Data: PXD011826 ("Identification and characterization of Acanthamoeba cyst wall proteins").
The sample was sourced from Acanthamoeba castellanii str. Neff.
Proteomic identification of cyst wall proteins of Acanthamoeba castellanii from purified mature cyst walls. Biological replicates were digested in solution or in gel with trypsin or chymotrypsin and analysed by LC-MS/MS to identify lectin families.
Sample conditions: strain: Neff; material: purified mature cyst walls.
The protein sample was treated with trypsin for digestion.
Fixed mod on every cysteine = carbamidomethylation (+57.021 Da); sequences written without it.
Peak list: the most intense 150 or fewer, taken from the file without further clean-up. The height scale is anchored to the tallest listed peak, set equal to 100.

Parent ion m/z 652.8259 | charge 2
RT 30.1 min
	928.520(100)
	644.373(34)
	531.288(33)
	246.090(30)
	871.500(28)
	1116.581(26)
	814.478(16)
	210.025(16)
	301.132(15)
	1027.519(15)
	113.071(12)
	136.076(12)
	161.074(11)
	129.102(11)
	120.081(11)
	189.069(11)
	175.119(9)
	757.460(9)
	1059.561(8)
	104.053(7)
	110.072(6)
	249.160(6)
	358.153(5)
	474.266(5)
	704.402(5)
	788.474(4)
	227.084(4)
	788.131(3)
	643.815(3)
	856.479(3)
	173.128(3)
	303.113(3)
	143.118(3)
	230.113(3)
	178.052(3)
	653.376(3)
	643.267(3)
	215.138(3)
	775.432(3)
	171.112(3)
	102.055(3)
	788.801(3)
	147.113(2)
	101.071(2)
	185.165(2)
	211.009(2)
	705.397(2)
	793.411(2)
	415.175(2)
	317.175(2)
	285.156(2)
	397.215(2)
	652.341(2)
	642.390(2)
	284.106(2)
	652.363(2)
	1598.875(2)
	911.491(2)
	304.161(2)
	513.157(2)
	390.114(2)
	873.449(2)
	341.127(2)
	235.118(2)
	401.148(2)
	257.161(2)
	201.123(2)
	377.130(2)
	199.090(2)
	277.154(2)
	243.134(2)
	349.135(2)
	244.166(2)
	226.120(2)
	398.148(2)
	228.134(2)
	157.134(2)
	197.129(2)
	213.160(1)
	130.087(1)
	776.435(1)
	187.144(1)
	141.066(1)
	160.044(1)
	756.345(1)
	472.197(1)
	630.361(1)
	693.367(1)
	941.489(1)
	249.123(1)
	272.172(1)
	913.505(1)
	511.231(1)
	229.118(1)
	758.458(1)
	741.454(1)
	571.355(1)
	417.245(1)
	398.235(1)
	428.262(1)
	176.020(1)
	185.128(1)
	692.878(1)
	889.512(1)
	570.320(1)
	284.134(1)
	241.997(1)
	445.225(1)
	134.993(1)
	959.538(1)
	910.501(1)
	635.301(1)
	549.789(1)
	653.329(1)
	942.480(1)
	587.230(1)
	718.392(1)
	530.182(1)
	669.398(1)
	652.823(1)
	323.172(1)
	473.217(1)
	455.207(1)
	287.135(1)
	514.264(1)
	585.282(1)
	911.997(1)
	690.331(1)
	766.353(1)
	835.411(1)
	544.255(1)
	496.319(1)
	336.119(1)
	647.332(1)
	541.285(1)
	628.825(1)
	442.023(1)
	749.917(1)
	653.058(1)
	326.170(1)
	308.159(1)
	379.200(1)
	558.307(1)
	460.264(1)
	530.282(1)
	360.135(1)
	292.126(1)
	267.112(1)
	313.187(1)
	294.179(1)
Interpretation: GMGMGGGLLGGIER
Match confidence: high
Not ruled out: none close
Chemical formula: C53H93N17O17S2; Calculated mass: 1303.6377 Da; Error: -0.3 ppm; Backbone bonds with an ion: 12 of 13; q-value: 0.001; Source protein: Hsp20/alpha crystallin superfamily protein (ACA1_209250, L8GZP5); Residues: 184-197; Precursor neutral mass: 1303.637 Da; Termini: one end was not made by the enzyme; Residues whose order the peaks leave open: G1-M2
Ions assigned: imm E 102.055, imm M 104.053, int. GL-CO 143.118, a2 161.074, int. GL 171.112, y1 175.119, b2 189.069, int. IE-CO 215.138, int. GGL 228.134, int. IE 243.134, b3 246.090, int. GGGL 285.156, y2-NH3 287.135, int. GMGG 303.113, y2 304.161, a4 349.135, b4 377.130, y3 417.245, y4 474.266, y5-NH3 514.264, b7-H2O 530.182, y11++ 530.282, y5 531.288, y12-H2O++ 549.789, b8-H2O 643.267, prec-H2O++ 643.815, y6 644.373, prec++ 652.823, prec++ isotope 653.329, y7 757.460, y7 isotope 758.458, y8 814.478, y9 871.500, y10-NH3 911.491, y10 928.520, y11 1059.561, y12 1116.581